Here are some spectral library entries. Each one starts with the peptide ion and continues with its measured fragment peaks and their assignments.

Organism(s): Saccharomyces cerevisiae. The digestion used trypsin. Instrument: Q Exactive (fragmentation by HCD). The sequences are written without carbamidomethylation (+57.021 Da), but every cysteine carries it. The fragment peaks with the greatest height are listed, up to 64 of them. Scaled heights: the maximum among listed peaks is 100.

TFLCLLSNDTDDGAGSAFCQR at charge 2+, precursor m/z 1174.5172
175.119 11 y1
194.578 12
221.128 27 a2
229.482 10
249.122 72 b2
274.120 19 int(LC)
324.840 13
362.206 17 b3
375.234 14
387.202 18 int(LCL)
431.226 16
463.205 18 y3
522.234 16 b4
610.266 19 y4
682.320 14
825.363 54 y7
953.427 91 y9
1068.435 23 y10
1250.377 17
1284.499 20
1285.523 20
1469.721 17
1513.590 42 y14
1598.440 17
1600.635 100 y15
1601.619 89
1713.730 23 y16
1714.710 27
ID confidence: firm, 99%

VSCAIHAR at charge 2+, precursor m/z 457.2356
70.066 5
72.081 100 V immonium
84.081 4
86.097 6 L/I immonium
91.856 2
105.066 15
110.071 11 H immonium
111.091 2
112.087 2 R-17 immonium
114.091 2
129.102 5
131.081 1
133.043 25 C(cam) immonium
136.075 3
139.050 2
141.066 3
141.102 5
143.118 2
147.112 3
157.060 2
159.112 27 a2
169.096 2 b2-18
175.118 18 y1
186.123 2
187.107 18 b2
192.110 4
204.079 7 int(CA-28)
207.111 2
209.103 3 int(HA)
213.032 4
220.075 4 int(SC-28)
228.097 8
232.074 9 int(CA)
238.118 4
246.155 16 y2
248.069 9 int(SC)
248.160 3
248.652 2 y4^2
251.149 2 int(IH)
256.127 3
284.170 3 y5^2
319.106 9 int(SCA)
322.187 3 int(AIH)
327.166 5
329.126 10 b3-18
345.159 2 int(CAI)
347.138 2 b3
355.182 3
355.674 6 y6-17^2
364.186 22 y6^2
366.187 5 y3-17
383.214 34 y3
398.698 3 y7-18^2
407.702 25 y7^2
418.173 2 b4
439.844 2
479.272 2 y4-17
496.297 30 y4
550.304 2 y5-17
567.335 41 y5
710.337 2 y6-17
727.365 25 y6
796.384 2 y7-18
814.396 20 y7
ID confidence: firm, 99%